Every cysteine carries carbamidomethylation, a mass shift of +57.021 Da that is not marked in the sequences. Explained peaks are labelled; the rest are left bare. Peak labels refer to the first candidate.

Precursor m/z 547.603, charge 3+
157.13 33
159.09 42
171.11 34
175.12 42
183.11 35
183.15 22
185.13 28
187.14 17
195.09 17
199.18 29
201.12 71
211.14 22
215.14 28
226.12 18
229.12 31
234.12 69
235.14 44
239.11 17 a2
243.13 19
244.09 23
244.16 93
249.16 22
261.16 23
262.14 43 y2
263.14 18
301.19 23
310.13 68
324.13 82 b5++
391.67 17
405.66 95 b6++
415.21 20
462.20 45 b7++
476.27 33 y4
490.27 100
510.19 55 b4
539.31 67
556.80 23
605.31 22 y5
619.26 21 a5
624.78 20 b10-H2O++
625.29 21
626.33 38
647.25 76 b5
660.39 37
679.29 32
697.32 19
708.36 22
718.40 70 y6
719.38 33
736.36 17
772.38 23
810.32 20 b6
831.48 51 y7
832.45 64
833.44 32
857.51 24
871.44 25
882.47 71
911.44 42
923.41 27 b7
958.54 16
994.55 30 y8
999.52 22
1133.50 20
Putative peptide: HENEHYIIETLDK
P(correct): 0.99
Modifications: none
Chemical formula: C72H109N19O25
Theoretical neutral mass: 1639.7842 Da
Intensity explained: 30%
Cleavages seen: 7 of 12
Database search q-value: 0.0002
Observed mass: 1639.787 Da
Specificity: one end was not made by the enzyme
Residues the ladder does not order: H1-E4, T10-L11, D12-K13

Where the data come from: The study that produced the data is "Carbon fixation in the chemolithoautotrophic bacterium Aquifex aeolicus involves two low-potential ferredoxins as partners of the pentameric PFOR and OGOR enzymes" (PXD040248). The sample originates from Aquifex aeolicus. Recorded for this sample: strain: VF5; material: cells; medium: SME mineral medium with thiosulfate under H2/CO2; time: late exponential phase; extract: total protein extract (5% SDS), S-Trap digestion. Protease used: trypsin. Which instrument and fragmentation? Q Exactive and HCD.